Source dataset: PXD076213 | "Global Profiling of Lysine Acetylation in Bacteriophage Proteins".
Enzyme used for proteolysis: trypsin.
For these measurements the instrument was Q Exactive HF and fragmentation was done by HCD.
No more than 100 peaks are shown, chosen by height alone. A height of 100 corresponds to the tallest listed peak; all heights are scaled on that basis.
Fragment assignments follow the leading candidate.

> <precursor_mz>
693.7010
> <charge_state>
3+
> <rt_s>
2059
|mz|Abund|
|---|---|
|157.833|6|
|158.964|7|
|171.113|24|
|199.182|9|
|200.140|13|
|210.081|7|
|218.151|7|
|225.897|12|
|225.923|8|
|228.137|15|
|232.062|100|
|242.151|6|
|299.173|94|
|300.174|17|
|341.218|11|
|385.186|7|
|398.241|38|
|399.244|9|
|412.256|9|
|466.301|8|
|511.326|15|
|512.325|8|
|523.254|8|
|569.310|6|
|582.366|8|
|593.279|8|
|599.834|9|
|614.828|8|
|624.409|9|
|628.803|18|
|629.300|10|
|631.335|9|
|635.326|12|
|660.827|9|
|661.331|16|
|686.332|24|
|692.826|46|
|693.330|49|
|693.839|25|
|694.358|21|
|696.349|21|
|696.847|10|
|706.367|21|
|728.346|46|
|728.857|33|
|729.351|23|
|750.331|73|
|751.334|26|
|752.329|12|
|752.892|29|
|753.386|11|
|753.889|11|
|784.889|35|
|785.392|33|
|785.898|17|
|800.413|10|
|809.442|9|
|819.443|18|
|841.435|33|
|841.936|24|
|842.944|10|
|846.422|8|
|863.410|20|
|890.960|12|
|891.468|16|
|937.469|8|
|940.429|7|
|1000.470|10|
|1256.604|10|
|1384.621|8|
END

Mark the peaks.
218.151 y2, 750.331 y7, 863.410 y8, 1000.470 y9, 1256.604 y13, 628.803 y13++, 728.346 y16++, 784.889 y17++, 841.435 y18++, 890.960 y19++, 171.113 b2, 299.173 b3, 398.241 b4, 511.326 b5, 624.409 b6, 200.140 y2-H2O, 686.332 y7-CH4SO, 696.349 y16-CH4SO++, 752.892 y17-CH4SO++, 599.834 b14-H2O++, 228.137 internal-QV, 242.151 internal-IQ, 341.218 internal-IQV, 300.174 b3 isotope, 399.244 b4 isotope, 512.325 b5 isotope, 629.300 y13++ isotope, 696.847 y16-CH4SO++ isotope, 751.334 y7 isotope, 785.392 y17++ isotope, 785.898 y17++ 2nd isotope, 841.936 y18++ isotope, 891.468 y19++ isotope

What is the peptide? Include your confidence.
1. GIQVIIAGAGGAAHLPGM(+15.99)C(+57.02)AAK, probability 95%

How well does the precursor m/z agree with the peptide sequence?
The theoretical m/z is 693.6994, which gives an error of +2.2 ppm.